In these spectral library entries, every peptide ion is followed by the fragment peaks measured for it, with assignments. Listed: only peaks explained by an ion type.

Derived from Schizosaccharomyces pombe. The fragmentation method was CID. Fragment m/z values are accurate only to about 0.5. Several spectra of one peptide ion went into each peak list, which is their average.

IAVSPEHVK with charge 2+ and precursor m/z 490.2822
(157.20, 826) <a2>
(185.10, 2053) <b2>
(246.20, 656) <y2>
(284.20, 1504) <b3>
(353.30, 726) <b4-H2O>
(371.30, 621) <b4>
(383.20, 767) <y3>
(398.20, 5259) <y7^2>
(433.70, 2053) <y8^2>
(481.00, 10000) <parent-H2O^2>
(609.40, 5537) <y5>
(610.40, 1444) <y5 13C>
(696.40, 8423) <y6>
(697.50, 1707) <y6 13C>
(795.40, 9858) <y7>
(796.60, 2194) <y7 13C>
(833.50, 927) <b8>
(866.40, 959) <y8>
Estimated confidence: secure, 99%

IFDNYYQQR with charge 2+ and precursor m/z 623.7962
(233.20, 1400) <a2>
(261.20, 1259) <b2>
(303.30, 1781) <y2>
(376.20, 643) <b3>
(431.30, 3645) <y3>
(473.30, 741) <b4-NH3>
(490.30, 653) <b4>
(493.80, 599) <y7^2>
(567.30, 1892) <y8^2>
(577.30, 953) <y4-NH3>
(594.30, 9414) <y4>
(595.30, 1807) <y4 13C>
(614.60, 5479) <parent-H2O^2>
(653.30, 2419) <b5>
(654.30, 773) <b5 13C>
(757.30, 2411) <y5>
(758.40, 965) <y5 13C>
(799.20, 1765) <b6-NH3>
(816.20, 1035) <b6>
(871.50, 2527) <y6>
(927.30, 745) <b7-NH3>
(969.40, 990) <y7-NH3>
(970.30, 684) <y7-NH3 13C>
(986.40, 10000) <y7>
(987.40, 2737) <y7 13C>
(1133.40, 580) <y8>
Estimated confidence: secure, 99%